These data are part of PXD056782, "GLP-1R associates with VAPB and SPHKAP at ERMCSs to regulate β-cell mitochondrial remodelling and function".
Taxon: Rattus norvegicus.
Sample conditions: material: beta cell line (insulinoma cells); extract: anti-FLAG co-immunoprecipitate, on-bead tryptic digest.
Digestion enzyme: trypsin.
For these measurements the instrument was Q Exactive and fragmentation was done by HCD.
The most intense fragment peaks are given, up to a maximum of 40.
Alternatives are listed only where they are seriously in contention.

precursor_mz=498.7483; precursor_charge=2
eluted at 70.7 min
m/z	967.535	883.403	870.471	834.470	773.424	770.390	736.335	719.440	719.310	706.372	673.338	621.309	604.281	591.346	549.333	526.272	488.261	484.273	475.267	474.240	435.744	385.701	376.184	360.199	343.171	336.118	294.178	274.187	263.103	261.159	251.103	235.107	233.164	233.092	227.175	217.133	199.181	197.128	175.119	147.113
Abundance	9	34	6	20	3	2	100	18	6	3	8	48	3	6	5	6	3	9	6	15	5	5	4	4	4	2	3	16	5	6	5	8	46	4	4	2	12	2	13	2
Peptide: LFDFNNAR
Match confidence: 99%
Competing matches: none found
PTMs: none; Theoretical neutral mass: 995.4825 Da; Error: -0.4 ppm; Backbone bonds with an ion: 6 of 7; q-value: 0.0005; Protein: Paternally-expressed gene 3 protein (Peg3, A0A8I5Y6D0); Position in protein: 661-668; Organism: Rattus norvegicus
Labelled peaks: 175.119 -> y1+, 233.164 -> a2+, 235.107 -> FD-CO internal, 261.159 -> b2+, 263.103 -> FD internal, 343.171 -> y3-NH3+, 360.199 -> y3+, 376.184 -> b3+, 474.240 -> y4+, 604.281 -> y5-NH3+, 621.309 -> y5+, 719.310 -> y6-NH3+, 736.335 -> y6+, 883.403 -> y7+